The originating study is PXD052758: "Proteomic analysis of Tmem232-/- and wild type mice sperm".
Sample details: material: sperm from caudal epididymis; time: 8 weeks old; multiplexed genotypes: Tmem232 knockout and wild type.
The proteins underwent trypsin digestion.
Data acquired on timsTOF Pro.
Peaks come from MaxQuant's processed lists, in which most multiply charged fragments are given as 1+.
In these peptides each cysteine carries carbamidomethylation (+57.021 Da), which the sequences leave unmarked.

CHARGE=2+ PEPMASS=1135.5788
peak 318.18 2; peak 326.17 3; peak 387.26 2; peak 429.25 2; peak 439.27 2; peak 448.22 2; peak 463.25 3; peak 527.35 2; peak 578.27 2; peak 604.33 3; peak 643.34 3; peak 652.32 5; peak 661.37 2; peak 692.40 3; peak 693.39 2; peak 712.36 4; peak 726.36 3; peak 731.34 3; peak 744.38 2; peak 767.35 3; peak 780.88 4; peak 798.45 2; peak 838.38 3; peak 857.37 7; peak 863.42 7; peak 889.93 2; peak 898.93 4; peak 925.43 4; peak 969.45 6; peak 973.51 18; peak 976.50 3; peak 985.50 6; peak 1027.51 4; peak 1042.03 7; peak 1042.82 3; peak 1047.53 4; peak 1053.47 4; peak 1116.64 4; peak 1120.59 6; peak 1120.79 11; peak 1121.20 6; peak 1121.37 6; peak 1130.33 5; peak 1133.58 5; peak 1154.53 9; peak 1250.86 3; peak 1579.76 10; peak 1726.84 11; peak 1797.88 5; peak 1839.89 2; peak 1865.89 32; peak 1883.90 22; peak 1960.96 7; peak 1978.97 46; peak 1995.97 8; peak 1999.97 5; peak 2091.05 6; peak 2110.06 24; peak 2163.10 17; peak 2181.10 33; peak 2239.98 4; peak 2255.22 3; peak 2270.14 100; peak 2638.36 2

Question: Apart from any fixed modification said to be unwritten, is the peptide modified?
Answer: No, nothing to report.

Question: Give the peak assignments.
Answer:
387.26,y4
692.40,y7 +FAS
1116.64,y11
652.32,b6
767.35,b7 +D
838.38,b8 +A
925.43,b9 +S
1053.47,b10 +Q
1154.53,b11 +T
863.42,b16++
898.93,b17++ +A
1883.90,b18 +S
2110.06,b20 +IL
2181.10,b21 +A
1042.03,y20-NH3++
731.34,b14-H2O++
780.88,b15-H2O++
889.93,b17-H2O++
1865.89,b18-H2O
1978.97,b19-H2O
2163.10,b21-H2O
2270.14,prec
326.17,internal-PDI
643.34,internal-PDIVFA

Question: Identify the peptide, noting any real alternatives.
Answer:
1. GIHCAIDASQTPDIVFASILAA (prob. 0.99)

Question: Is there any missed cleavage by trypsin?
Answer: Missed sites: 0.

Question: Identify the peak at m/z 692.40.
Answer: The peak at m/z 692.40 belongs to y7, i.e. the last 7 residues (FASILAA), charge 1+.

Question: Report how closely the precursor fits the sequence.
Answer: The computed m/z is 1135.5779; the error is therefore +0.8 ppm.